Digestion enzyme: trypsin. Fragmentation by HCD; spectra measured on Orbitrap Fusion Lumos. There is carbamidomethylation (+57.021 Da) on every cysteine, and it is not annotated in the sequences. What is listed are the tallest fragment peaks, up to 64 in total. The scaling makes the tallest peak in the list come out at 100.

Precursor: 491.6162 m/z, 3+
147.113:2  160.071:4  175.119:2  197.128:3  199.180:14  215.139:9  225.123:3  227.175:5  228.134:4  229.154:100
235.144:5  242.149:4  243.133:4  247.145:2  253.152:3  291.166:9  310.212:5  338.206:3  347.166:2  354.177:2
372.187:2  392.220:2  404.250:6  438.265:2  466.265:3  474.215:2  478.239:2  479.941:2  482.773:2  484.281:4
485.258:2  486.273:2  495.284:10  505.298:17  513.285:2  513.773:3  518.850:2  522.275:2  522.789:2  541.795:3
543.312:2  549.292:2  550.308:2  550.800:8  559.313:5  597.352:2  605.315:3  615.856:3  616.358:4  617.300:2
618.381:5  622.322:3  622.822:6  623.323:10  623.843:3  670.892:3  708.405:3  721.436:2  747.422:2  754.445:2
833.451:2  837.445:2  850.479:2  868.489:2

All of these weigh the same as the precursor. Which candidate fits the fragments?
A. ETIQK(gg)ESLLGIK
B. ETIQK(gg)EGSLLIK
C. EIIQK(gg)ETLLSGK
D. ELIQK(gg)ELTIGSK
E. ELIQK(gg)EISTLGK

Which one? D, ELIQK(gg)ELTIGSK. Matched ions (b and y): 2 for A, 1 for B, 10 for C, 12 for D and 10 for E.

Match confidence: firm
Ions assigned: 147.113: y1 | 215.139: a2 | 225.123: b2-H2O | 243.133: b2 | 253.152: y5++ | 291.166: y3 | 338.206: b3-H2O | 404.250: y4 | 466.265: b4-H2O | 484.281: b4 | 495.284: y8++ | 505.298: y5 | 550.308: y9-H2O++ | 550.800: y9-NH3++ | 559.313: y9++ | 615.856: y10++ | 618.381: y6 | 708.405: b5-H2O | 747.422: y7 | 837.445: b6-H2O